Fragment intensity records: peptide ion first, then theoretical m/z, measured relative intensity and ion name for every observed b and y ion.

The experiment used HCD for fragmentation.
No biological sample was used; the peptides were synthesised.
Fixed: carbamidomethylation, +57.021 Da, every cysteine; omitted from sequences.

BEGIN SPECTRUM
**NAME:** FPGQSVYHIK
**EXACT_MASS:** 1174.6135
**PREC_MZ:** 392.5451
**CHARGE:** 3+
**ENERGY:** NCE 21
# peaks
147.113|0.04 "y1"
245.128|0.06 "b2"
260.197|0.05 "y2"
280.663|0.04 "y4^2+"
373.713|0.02 "y6^2+"
397.256|0.07 "y3"
430.208|0.03 "b4"
437.743|0.02 "y7^2+"
458.719|0.02 "b8^2+"
466.253|0.19 "y8^2+"
514.780|1.00 "y9^2+"
517.241|0.10 "b5"
560.319|0.29 "y4"
616.309|0.02 "b6"
659.388|0.04 "y5"
746.420|0.12 "y6"
874.478|0.02 "y7"
931.500|0.05 "y8"
END SPECTRUM

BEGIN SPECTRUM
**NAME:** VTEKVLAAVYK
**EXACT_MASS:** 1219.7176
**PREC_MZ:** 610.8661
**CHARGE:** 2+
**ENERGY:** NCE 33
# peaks
147.113|0.54 "y1"
201.123|0.25 "b2"
310.176|1.00 "y2"
330.166|0.03 "b3"
406.747|0.03 "b8^2+"
409.245|0.17 "y3"
446.287|0.28 "y8^2+"
458.261|0.21 "b4"
480.282|0.23 "y4"
510.808|0.13 "y9^2+"
551.319|0.40 "y5"
557.329|0.30 "b5"
561.332|0.53 "y10^2+"
664.403|0.82 "y6"
670.413|0.11 "b6"
741.451|0.16 "b7"
763.471|0.90 "y7"
812.488|0.44 "b8"
891.566|0.49 "y8"
911.556|0.27 "b9"
1020.609|0.38 "y9"
1074.619|0.02 "b10"
1121.656|0.11 "y10"
END SPECTRUM

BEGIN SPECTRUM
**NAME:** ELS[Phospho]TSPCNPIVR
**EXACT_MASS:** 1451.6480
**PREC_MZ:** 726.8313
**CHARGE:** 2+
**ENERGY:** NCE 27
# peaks
175.119|0.11 "y1"
243.134|0.04 "b2"
274.187|0.05 "y2"
410.132|0.01 "b3"
428.229|0.19 "y7^2+"
471.745|0.05 "y8^2+"
484.324|0.21 "y4"
598.212|0.01 "b5"
598.367|0.09 "y5"
758.398|0.04 "y6"
855.451|1.00 "y7"
942.483|0.24 "y8"
1043.530|0.06 "y9"
1210.529|0.05 "y10"
END SPECTRUM

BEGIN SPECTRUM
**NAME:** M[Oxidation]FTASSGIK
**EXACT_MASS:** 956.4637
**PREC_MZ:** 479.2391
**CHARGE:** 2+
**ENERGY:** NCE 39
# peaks
147.113|1.00 "y1"
260.197|0.26 "y2"
295.111|0.40 "b2"
317.218|0.44 "y3"
396.159|0.12 "b3"
404.250|0.49 "y4"
491.282|0.74 "y5"
562.320|0.71 "y6"
663.367|0.84 "y7"
810.436|0.18 "y8"
END SPECTRUM

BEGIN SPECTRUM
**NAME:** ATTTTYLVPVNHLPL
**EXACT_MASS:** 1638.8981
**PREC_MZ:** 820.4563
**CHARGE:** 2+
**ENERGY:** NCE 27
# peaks
173.092|0.04 "b2"
229.155|0.43 "y2"
274.140|0.02 "b3"
342.239|0.03 "y3"
375.187|0.03 "b4"
476.235|0.03 "b5"
479.298|0.03 "y4"
593.341|0.04 "y5"
639.298|0.06 "b6"
649.841|0.02 "b12^2+"
692.409|0.02 "y6"
706.383|0.02 "b13^2+"
752.383|0.09 "b7"
754.909|0.01 "b14^2+"
789.462|1.00 "y7"
851.451|0.08 "b8"
888.530|0.35 "y8"
1001.614|0.23 "y9"
1164.678|0.23 "y10"
1265.725|0.12 "y11"
1298.674|0.03 "b12"
1366.773|0.05 "y12"
1411.758|0.11 "b13"
1467.821|0.01 "y13"
END SPECTRUM

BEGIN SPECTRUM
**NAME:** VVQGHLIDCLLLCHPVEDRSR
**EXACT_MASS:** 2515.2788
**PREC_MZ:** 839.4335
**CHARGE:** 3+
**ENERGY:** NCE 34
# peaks
175.119|0.22 "y1"
199.144|0.18 "b2"
209.630|0.06 "y3^2+"
262.151|0.13 "y2"
267.143|0.04 "y4^2+"
327.203|0.06 "b3"
418.252|0.40 "y3"
429.725|0.28 "y7^2+"
498.254|0.13 "y8^2+"
521.283|0.23 "b5"
533.279|0.10 "y4"
578.270|0.15 "y9^2+"
634.367|0.18 "b6"
634.812|0.10 "y10^2+"
691.354|0.13 "y11^2+"
747.451|0.05 "b7"
747.896|0.10 "y12^2+"
761.390|0.04 "y6"
827.911|0.91 "y13^2+"
858.443|0.28 "y7"
862.478|0.08 "b8"
885.425|0.58 "y14^2+"
941.967|1.00 "y15^2+"
995.502|0.07 "y8"
998.509|0.92 "y16^2+"
1022.509|0.10 "b9"
1067.038|0.23 "y17^2+"
1095.549|0.55 "y18^2+"
1135.593|0.11 "b10"
1155.532|0.05 "y9"
1159.578|0.30 "y19^2+"
1248.677|0.06 "b11"
1268.616|0.05 "y10"
END SPECTRUM